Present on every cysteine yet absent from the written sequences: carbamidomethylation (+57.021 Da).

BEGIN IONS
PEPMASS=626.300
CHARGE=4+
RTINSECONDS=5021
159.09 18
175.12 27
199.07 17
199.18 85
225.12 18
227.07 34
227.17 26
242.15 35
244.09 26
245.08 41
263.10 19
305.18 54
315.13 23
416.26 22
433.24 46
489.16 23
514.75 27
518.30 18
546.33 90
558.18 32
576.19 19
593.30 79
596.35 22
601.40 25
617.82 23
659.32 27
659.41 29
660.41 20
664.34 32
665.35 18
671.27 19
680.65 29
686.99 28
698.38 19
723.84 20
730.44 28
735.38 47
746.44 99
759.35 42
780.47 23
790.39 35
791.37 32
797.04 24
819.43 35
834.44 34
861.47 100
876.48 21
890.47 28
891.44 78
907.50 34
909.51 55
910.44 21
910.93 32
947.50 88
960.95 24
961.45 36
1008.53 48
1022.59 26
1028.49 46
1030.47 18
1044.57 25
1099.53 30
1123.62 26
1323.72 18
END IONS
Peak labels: y(1) 175.12; y(3) 416.26; y(6) 790.39; y(7) 891.44; y(8) 1028.49; y(8)^2 514.75; y(9) 1099.53; y(11)^2 659.32; y(12)^2 723.84; y(17)^2 910.44; y(18)^2 960.95; y(22)^3 797.04; b(2) 227.17; a(2) 199.18; y(18)^2+i 961.45
Best candidate: ILMSHTSGSAAEAFAHTMQDLQR - firm, 99%
Modified residues: none; Molecular formula: C105H168N32O35S2; Monoisotopic mass: 2501.1791 Da; Explained intensity: 24%; Cleavages seen: 12 of 22; From protein: Retinol-binding protein 3 (RBP3, P10745); Location: 842-864; Taxon: Homo sapiens; Order not fixed by the main ion series: M3-H5, S7-A11, A13-F14, M18-D20, L21-Q22

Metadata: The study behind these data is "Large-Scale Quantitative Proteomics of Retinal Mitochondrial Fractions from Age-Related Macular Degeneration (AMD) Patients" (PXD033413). Organism: Homo sapiens. Conditions of this sample: material: retinal pigment epithelium, organelle-enriched fraction; clinical group: no AMD (Minnesota Grading System stage 1). Digested with trypsin. Which instrument? Orbitrap Fusion Lumos.